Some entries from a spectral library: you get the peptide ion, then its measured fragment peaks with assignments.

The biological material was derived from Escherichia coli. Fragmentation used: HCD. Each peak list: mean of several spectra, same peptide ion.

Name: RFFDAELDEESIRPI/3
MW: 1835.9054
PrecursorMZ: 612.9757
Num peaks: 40
129.102 458
130.086 179
136.076 349
147.113 238
159.092 397
169.134 288
173.128 167 int SI-CO
175.119 267
197.128 245
200.103 157
201.123 183 int SI
210.025 607
215.139 158
217.081 192 int ES
229.119 291 int LD
229.154 542 y(2)
234.145 203
245.077 278 int DE
251.150 161
272.173 232
320.172 186
338.182 284
385.255 460 y(3)
498.342 223 y(4)
522.265 336
566.270 520 b(4)
585.370 783 y(5)
637.308 373 b(5)
659.326 234
690.373 195
699.358 171
714.414 490 y(6)
738.354 175 a(6)
766.351 999 b(6)
793.385 430
826.451 169
843.453 227 y(7)
879.439 177 b(7)
958.484 279 y(8)
994.466 346 b(8)
Posterior probability: 0.99